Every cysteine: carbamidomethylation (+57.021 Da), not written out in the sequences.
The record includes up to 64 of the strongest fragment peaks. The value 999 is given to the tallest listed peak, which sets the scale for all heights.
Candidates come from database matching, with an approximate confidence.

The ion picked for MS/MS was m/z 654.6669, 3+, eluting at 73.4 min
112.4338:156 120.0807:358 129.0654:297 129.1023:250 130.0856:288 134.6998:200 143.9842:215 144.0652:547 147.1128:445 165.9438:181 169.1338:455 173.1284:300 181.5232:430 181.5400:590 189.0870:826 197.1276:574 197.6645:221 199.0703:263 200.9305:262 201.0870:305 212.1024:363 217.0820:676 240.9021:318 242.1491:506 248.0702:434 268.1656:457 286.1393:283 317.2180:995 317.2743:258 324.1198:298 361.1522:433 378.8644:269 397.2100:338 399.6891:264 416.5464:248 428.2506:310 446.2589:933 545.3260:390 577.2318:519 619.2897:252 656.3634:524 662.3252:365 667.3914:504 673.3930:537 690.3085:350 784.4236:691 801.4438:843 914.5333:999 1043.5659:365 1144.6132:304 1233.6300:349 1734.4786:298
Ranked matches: {"DTSCLLQTELQQVEGLK": "99%"}
Theoretical neutral mass: 1960.9776 Da | Precursor error: +0.7 ppm | Share of listed intensity explained: 56% | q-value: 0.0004 | Protein match: RUN and FYVE domain-containing protein 1 (Rufy1, Q8BIJ7) | Location: 574-590 | Organism: Mus musculus
Annotation: 129.1023 y1-H2O; 130.0856 y1-NH3; 147.1128 y1; 189.0870 a2; 199.0703 b2-H2O; 217.0820 b2; 242.1491 int. LQ; 248.0702 int. SC; 286.1393 int. VEG; 317.2180 y3; 361.1522 int. SCL; 428.2506 y4-H2O; 446.2589 y4; 545.3260 y5; 577.2318 b5; 656.3634 y6-NH3; 673.3930 y6; 690.3085 b6; 784.4236 y7-NH3; 801.4438 y7; 914.5333 y8; 1043.5659 y9; 1144.6132 y10

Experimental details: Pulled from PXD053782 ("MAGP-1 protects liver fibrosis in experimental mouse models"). Origin (species): Mus musculus. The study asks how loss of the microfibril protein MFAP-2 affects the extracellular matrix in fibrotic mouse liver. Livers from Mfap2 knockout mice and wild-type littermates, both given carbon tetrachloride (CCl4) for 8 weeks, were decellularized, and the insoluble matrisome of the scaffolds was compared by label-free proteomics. The sample: material: liver extracellular matrix scaffold; genotype: wild type (Mfap2+/+ littermate); treatment: carbon tetrachloride (CCl4) injection; time: 8 weeks of CCl4; extract: decellularized insoluble matrix, in-solution digest. Peptides were generated by digestion with trypsin. The instrument was LTQ Orbitrap Elite, and the fragmentation method was HCD.